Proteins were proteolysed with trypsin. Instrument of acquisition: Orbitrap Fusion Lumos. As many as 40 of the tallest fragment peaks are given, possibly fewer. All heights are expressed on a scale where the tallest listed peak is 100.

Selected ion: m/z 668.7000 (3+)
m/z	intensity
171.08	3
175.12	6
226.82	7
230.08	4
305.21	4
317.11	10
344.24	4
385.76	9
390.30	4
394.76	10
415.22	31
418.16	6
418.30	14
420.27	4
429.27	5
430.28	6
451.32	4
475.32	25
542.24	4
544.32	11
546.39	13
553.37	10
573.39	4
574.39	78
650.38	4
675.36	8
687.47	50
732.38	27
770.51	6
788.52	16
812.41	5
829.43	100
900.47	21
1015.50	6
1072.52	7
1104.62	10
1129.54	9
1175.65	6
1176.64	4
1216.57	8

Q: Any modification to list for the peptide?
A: Yes, the peptide has a TMTpro tag on the N-terminus.

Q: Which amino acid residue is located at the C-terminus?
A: R, arginine.

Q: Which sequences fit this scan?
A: (tmtpro)-IGVLTSGGDAPGMNAAIR - confident

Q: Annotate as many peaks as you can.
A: 175.12 y1; 230.08 int GGD; 305.21 tag ion; 317.11 int SGGD; 390.30 a1; 415.22 y8 2+; 418.30 b1; 430.28 y4; 475.32 b2; 542.24 int PGMNAA; 544.32 y5; 546.39 a3; 574.39 b3; 675.36 y6; 687.47 b4; 732.38 y7; 770.51 b5-H2O; 788.52 b5; 812.41 y8-NH3; 829.43 y8; 900.47 y9; 1015.50 y10; 1072.52 y11; 1104.62 b9; 1129.54 y12; 1175.65 b10; 1216.57 y13

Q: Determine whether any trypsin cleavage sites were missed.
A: None present.

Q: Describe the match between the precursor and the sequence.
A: Using the theoretical m/z of 668.7004, one obtains an error of -0.6 ppm.

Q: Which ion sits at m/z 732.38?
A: The ion at m/z 732.38 is y7, corresponding to the last 7 residues (GMNAAIR), charge 1+.

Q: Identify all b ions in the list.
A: b1, b2, b3, b4, b5, b9 and b10.